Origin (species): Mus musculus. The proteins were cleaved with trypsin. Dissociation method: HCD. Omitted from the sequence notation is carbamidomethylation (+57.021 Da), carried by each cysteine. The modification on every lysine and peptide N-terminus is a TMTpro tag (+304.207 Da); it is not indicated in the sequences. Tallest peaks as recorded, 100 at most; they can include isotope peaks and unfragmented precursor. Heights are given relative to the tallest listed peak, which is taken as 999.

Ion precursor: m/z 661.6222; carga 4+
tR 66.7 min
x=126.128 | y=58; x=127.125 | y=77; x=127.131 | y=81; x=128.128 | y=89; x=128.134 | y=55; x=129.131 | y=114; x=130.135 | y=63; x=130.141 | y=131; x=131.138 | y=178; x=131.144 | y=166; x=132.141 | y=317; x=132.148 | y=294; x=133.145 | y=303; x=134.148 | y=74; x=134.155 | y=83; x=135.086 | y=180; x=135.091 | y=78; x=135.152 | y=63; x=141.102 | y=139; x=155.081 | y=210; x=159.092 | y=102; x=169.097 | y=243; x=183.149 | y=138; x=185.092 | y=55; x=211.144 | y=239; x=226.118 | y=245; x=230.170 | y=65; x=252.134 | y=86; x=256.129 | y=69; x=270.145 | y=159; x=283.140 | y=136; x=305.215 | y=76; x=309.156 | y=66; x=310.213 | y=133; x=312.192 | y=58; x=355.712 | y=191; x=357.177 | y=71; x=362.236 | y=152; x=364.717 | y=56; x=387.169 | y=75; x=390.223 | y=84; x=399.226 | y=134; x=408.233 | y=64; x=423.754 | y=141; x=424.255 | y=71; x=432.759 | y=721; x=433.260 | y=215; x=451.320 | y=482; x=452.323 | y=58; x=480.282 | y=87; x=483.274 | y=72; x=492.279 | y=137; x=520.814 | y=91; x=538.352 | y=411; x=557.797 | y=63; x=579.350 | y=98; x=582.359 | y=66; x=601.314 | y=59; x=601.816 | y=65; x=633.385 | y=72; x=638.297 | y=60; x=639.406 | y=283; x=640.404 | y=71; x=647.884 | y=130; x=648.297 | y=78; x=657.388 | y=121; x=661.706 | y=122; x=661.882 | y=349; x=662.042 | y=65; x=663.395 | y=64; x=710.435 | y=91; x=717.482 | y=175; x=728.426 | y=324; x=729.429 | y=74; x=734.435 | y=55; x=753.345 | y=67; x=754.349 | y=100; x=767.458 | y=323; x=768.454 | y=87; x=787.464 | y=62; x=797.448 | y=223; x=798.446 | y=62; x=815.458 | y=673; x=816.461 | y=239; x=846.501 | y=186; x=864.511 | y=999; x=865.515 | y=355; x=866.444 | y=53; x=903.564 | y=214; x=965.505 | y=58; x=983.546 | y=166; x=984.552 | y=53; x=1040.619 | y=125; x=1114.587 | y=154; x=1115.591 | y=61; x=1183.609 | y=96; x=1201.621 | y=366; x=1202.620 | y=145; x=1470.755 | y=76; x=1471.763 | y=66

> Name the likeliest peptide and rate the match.
GPPTASPAMSPATPLVPGATSK
ID confidence: 99%

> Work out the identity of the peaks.
tag reporter 126.128 | tag reporter 127.125 | tag reporter 127.131 | tag reporter 128.128 | tag reporter 128.134 | tag reporter 129.131 | tag reporter 130.135 | tag reporter 130.141 | tag reporter 131.138 | tag reporter 131.144 | tag reporter 132.141 | tag reporter 132.148 | tag reporter 133.145 | tag reporter 134.148 | tag reporter 134.155 | tag reporter 135.152 | int. PA-CO 141.102 | int. PG 155.081 | int. PA 169.097 | int. PL-CO 183.149 | int. SP 185.092 | int. PL 211.144 | int. PGA 226.118 | int. PTA-H2O 252.134 | int. ASP 256.129 | int. PTA 270.145 | whole tag 305.215 | int. PLV 310.213 | int. TPL 312.192 | int. PTAS 357.177 | b1 362.236 | int. SPAM 387.169 | y6-H2O++ 423.754 | y6-H2O++ iso1 424.255 | y6++ 432.759 | y6++ iso1 433.260 | y1 451.320 | y1 iso1 452.323 | int. PATPL 480.282 | y2 538.352 | int. PATPLV 579.350 | y3 639.406 | y3 iso1 640.404 | b4 657.388 | y4 710.435 | b5 728.426 | b5 iso1 729.429 | y5 767.458 | a6 787.464 | b6-H2O 797.448 | b6-H2O iso1 798.446 | b6 815.458 | b6 iso1 816.461 | y6-H2O 846.501 | y6 864.511 | y6 iso1 865.515 | b8 983.546 | b8 iso1 984.552 | b9 1114.587 | b9 iso1 1115.591 | b10-H2O 1183.609 | b10 1201.621 | b10 iso1 1202.620 | b13 1470.755 | b13 iso1 1471.763

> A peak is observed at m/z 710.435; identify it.
m/z: 710.435 | Ion: y4 | Description: the last 4 residues (ATSK), charge 1+